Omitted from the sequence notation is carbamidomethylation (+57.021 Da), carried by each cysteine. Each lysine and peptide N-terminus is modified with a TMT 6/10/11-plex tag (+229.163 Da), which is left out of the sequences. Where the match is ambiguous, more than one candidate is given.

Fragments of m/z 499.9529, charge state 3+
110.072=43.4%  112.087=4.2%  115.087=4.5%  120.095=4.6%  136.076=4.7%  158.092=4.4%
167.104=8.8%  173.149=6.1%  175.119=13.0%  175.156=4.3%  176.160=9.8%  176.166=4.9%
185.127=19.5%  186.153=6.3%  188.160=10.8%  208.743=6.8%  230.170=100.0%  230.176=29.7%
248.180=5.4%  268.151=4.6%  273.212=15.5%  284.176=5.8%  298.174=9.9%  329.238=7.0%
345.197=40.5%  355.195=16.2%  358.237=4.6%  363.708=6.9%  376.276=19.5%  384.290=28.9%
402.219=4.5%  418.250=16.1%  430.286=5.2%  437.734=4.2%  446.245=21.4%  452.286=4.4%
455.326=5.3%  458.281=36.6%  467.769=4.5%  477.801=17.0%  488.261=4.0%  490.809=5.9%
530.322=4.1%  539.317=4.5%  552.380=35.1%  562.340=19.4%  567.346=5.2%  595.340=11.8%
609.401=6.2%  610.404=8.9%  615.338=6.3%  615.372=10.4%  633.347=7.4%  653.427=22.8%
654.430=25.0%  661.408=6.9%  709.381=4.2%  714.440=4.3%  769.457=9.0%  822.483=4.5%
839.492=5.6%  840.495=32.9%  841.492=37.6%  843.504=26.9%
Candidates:
1. VEHNQVGEK [confident, 99%]
Modified residues: only the fixed ones
Chemical formula: C59[13C]8H110N16[15N]2O20
Monoisotopic mass: 1496.8353 Da
Intensity explained: 33%
Bonds covered: 7 of 8
Organism: Homo sapiens
Order not fixed by the main ion series: G7-E8
Assignments: 230.170 is cleaved tag, 110.072 is imm. H, 458.281 is b2, 376.276 is y1, 562.340 is y3, 355.195 is b4(2+), 595.340 is b3, 298.174 is b3(2+), 329.238 is b1, 661.408 is y4, 430.286 is a2, 567.346 is a3, 709.381 is b4, 488.261 is b7-H2O(2+)

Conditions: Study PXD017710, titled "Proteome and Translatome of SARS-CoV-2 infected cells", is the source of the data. The sample was prepared from Homo sapiens. Experimental condition: run type: fraction series; material: cells; fraction: 3. Digestion was done with trypsin. Instrument: Q Exactive HF; fragmentation: HCD.